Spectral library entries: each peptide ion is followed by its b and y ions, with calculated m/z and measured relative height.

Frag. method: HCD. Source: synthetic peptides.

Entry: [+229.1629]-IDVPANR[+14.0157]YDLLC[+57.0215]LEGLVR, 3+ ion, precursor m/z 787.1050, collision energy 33
- 175.119 : 35 y1
- 274.187 : 3 y2
- 343.254 : 18 b1
- 444.293 : 46 y4
- 458.281 : 52 b2
- 505.303 : 10 b7++
- 557.350 : 30 b3
- 573.336 : 8 y5
- 586.835 : 3 b8++
- 644.348 : 100 b9++
- 686.420 : 6 y6
- 725.440 : 11 b5
- 757.432 : 22 b11++
- 837.448 : 19 b12++
- 839.482 : 9 b6
- 846.450 : 22 y7
- 893.990 : 10 b13++
- 901.983 : 27 y15++
- 951.517 : 67 y16++
- 958.511 : 27 b14++
- 959.534 : 19 y8
- 987.022 : 34 b15++
- 1009.030 : 24 y17++
- 1043.564 : 25 b16++
- 1072.618 : 36 y9
- 1093.098 : 16 b17++
- 1187.645 : 10 y10
- 1350.709 : 11 y11

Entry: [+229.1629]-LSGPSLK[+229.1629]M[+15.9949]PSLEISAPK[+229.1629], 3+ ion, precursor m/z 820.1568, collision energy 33
- 316.202 : 6 y4++
- 343.254 : 28 b1
- 376.276 : 21 y1
- 430.286 : 13 b2
- 473.328 : 100 y2
- 487.308 : 11 b3
- 544.366 : 20 y3
- 571.371 : 38 b7++
- 584.361 : 3 b4
- 631.398 : 35 y4
- 644.889 : 15 b8++
- 671.393 : 6 b5
- 736.931 : 7 b10++
- 744.482 : 20 y5
- 784.477 : 10 b6
- 793.473 : 8 b11++
- 857.994 : 14 b12++
- 873.524 : 14 y6
- 914.536 : 5 b13++
- 958.052 : 6 b14++
- 986.608 : 9 y7
- 993.571 : 4 b15++
- 1058.608 : 6 y16++
- 1141.734 : 5 b7
- 1170.693 : 27 y9

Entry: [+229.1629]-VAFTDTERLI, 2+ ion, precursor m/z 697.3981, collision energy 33
- 132.102 : 2 y1
- 245.186 : 8 y2
- 329.239 : 55 b1
- 400.276 : 25 b2
- 401.287 : 26 y3
- 530.330 : 4 y4
- 547.344 : 18 b3
- 575.309 : 71 b8++
- 631.377 : 100 y5
- 631.851 : 22 b9++
- 648.392 : 13 b4
- 746.404 : 6 y6
- 763.419 : 91 b5
- 847.452 : 10 y7
- 864.466 : 10 b6
- 993.509 : 17 b7
- 994.520 : 18 y8
- 1065.557 : 46 y9

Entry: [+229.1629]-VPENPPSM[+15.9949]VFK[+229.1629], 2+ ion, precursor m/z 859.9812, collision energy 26
- 329.239 : 100 b1
- 376.276 : 9 y1
- 426.291 : 2 b2
- 477.270 : 1 y6++
- 523.344 : 7 y2
- 525.796 : 23 y7++
- 555.334 : 15 b3
- 582.818 : 4 y8++
- 622.413 : 4 y3
- 669.377 : 31 b4
- 695.866 : 44 y10++
- 766.430 : 4 b5
- 856.480 : 2 y5
- 953.533 : 6 y6
- 1050.586 : 27 y7
- 1097.550 : 1 b8
- 1164.628 : 7 y8
- 1196.618 : 2 b9
- 1343.687 : 2 b10
- 1390.724 : 51 y10

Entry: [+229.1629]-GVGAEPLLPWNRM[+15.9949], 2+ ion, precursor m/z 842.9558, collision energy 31
- 287.192 : 20 b1
- 386.260 : 40 b2
- 443.282 : 20 b3
- 514.319 : 30 b4
- 643.361 : 100 b5
- 719.329 : 30 y5
- 853.498 : 30 b7
- 966.582 : 50 b8
- 1042.550 : 20 y8

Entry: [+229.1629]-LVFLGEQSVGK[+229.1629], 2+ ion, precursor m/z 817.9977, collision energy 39
- 343.254 : 100 b1
- 376.276 : 20 y1
- 433.297 : 61 y2
- 442.323 : 88 b2
- 532.366 : 20 y3
- 589.391 : 67 b3
- 619.398 : 27 y4
- 702.475 : 28 b4
- 747.456 : 18 y5
- 759.497 : 13 b5
- 876.499 : 7 y6
- 888.539 : 16 b6
- 933.520 : 38 y7
- 1016.598 : 12 b7
- 1046.604 : 20 y8
- 1103.630 : 10 b8
- 1193.673 : 22 y9
- 1202.698 : 3 b9
- 1259.720 : 2 b10
- 1292.741 : 12 y10

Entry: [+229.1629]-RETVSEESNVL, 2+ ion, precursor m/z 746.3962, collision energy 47
- 132.102 : 11 y1
- 231.170 : 11 y2
- 386.271 : 29 b1
- 401.735 : 35 b5++
- 466.256 : 100 b6++
- 515.314 : 10 b2
- 530.777 : 100 b7++
- 574.293 : 36 b8++
- 616.362 : 12 b3
- 631.315 : 19 b9++
- 715.430 : 13 b4
- 802.462 : 18 b5
- 876.431 : 3 y8
- 931.505 : 34 b6
- 1060.547 : 26 b7
- 1106.521 : 2 y10
- 1147.579 : 9 b8
- 1261.622 : 17 b9